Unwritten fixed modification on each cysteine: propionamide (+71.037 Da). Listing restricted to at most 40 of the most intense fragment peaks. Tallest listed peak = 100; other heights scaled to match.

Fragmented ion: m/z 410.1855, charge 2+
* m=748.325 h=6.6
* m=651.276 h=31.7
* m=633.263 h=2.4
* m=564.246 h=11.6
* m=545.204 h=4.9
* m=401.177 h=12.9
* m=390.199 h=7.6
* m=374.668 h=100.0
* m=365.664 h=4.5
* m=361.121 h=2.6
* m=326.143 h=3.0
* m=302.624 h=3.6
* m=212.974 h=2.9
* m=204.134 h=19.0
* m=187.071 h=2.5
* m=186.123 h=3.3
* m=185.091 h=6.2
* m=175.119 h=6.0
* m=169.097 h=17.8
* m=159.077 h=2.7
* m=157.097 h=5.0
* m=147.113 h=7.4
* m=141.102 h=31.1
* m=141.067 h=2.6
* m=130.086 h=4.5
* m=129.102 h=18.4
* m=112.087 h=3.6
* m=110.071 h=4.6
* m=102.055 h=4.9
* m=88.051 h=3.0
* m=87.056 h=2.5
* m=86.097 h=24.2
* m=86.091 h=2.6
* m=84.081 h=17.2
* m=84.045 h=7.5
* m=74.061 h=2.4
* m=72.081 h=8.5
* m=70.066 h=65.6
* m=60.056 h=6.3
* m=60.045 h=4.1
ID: APSCGEGK
ID confidence: confident
Also possible: none in contention
Chemical formula: C32H54N10O13S | Calculated mass: 818.3593 Da | Intensity explained: 82% | Cleavages seen: 6 of 7 | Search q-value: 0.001 | From protein: Anamorsin (CIAPIN1, Q5EAC7) | Position in protein: 232-239 | Species: Bos taurus | Neutral mass: 818.356 Da
Peak assignments: y1 = 147.113 | y2 = 204.134 | y4 = 390.199 | y5 = 564.246 | y6 = 651.276 | y6^2+ = 326.143 | y7 = 748.325 | y7^2+ = 374.668 | b2 = 169.097 | y1-H2O = 129.102 | y1-NH3 = 130.086 | y2-H2O = 186.123 | y6-H2O = 633.263 | y7-H2O^2+ = 365.664 | a2 = 141.102 | internal-PS-CO = 157.097 | internal-GE-CO = 159.077 | internal-PS = 185.091 | internal-GE = 187.071 | internal-CGE = 361.121 | internal-PSCGE = 545.204 | imm S = 60.045 | imm P = 70.066 | imm E-H2O = 84.045 | imm K-NH3 = 84.081 | imm E = 102.055

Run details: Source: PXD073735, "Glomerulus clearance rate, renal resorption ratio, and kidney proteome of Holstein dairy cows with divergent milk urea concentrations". This one is from Bos taurus. Conditions of this sample: strain: German Holstein; material: kidney cortex and medulla; medium: total mixed ration, 15% crude protein. Proteolytic enzyme: trypsin. The instrument in this experiment was Q Exactive HF.